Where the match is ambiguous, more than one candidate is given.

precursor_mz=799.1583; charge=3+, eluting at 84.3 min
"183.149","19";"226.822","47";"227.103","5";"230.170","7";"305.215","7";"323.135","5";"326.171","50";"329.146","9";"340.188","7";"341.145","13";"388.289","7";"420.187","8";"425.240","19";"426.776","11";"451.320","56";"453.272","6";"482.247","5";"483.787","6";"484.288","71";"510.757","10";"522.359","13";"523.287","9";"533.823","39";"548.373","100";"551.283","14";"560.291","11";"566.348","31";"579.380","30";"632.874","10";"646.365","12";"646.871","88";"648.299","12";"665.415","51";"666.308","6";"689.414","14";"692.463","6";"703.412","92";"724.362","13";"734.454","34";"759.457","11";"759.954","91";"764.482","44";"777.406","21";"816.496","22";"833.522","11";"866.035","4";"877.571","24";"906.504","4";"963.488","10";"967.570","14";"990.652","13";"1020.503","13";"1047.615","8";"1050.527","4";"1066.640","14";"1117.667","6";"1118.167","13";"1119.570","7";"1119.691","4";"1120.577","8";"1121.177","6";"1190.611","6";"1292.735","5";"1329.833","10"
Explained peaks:
mz,ion
451.320,y1+
566.348,y2+
665.415,y3+
764.482,y4+
877.571,y5+
990.652,y6+
1329.833,y9+
426.776,b2++
967.570,b3+
484.288,b3++
1066.640,b4+
533.823,b4++
1292.735,b6+
646.871,b6++
703.412,b7++
759.954,b8++
816.496,b9++
866.035,b10++
227.103,PE internal
326.171,VPE internal
340.188,PEI internal
453.272,PEIL internal
305.215,intact tag
First choice: [+304.2071]-K[+304.2071]DDVPEILIVVDK[+304.2071] - 0.99
Calculated mass: 2394.4555 Da; Explained intensity: 57%; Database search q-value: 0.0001; Protein: Type I restriction enzyme endonuclease subunit (hsdR, Q6MH63); Position in protein: 668-680; Organism: Bdellovibrio bacteriovorus; Measured neutral mass: 2394.453 Da
Looks chimeric with: [+304.2071]-NSEAAWGVAQEAIAIGAK[+304.2071] (3+), giving y2+ 522.359, y3+ 579.380, y4+ 692.463, b5+ 777.406, b6+ 963.488, b7+ 1020.503, b8+ 1119.570, b9+ 1190.611

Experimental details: The sample analysed here came from Bdellovibrio bacteriovorus HD100. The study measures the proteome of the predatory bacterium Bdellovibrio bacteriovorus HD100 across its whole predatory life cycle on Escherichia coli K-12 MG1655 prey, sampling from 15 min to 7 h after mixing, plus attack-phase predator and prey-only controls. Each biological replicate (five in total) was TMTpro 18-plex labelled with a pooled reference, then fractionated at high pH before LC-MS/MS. The sample: strain: HD100 and K-12 MG1655; material: cell pellet; genotype: wild type; medium: Ca/HEPES buffer. Peptides were produced with trypsin as the protease. Source instrument: Orbitrap Fusion Lumos.